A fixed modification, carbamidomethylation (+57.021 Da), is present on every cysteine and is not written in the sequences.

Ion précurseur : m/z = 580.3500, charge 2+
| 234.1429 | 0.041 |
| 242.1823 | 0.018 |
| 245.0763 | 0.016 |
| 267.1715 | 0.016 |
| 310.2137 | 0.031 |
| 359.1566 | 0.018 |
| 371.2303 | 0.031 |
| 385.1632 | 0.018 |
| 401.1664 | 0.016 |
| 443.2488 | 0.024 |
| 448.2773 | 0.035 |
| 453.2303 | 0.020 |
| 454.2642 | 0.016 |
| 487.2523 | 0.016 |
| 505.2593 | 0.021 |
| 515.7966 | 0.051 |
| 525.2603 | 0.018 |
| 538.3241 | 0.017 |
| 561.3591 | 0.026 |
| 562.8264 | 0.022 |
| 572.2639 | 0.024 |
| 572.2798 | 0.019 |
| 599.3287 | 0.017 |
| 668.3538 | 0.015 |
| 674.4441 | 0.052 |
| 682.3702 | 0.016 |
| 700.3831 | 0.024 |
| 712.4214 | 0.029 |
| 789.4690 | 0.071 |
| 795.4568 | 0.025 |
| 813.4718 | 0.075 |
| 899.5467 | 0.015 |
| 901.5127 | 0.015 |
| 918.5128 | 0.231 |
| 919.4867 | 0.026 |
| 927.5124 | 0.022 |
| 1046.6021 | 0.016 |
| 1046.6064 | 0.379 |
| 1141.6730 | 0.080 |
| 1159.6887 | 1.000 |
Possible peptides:
1. LKEDILTISK [99%]
Formula: C52H94N12O17 | Monoisotopic mass: 1158.6860 Da | Explained intensity: 78% | Bond coverage: 8 of 9 | Precursor neutral mass: 1158.685 Da | Residues whose order the peaks leave open: S9-K10
Ion assignments:
| m/z | ion |
|---|---|
| 1159.6887 | prec |
| 1046.6064 | y9 |
| 918.5128 | y8 |
| 813.4718 | b7 |
| 789.4690 | y7 |
| 674.4441 | y6 |
| 234.1429 | y2 |
| 448.2773 | y4 |
| 371.2303 | b3 |
| 712.4214 | b6 |
| 561.3591 | y5 |
| 795.4568 | b7-H2O |
| 443.2488 | int(DILT) |
| 242.1823 | b2 |
| 599.3287 | b5 |

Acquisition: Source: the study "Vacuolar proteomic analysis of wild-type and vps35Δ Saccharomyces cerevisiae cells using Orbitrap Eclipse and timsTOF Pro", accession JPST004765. The sample was prepared from Saccharomyces cerevisiae. Sample conditions: strain: BY4741; material: isolated vacuoles; genotype: wild type; time: stationary phase. The protein sample was treated with trypsin for digestion.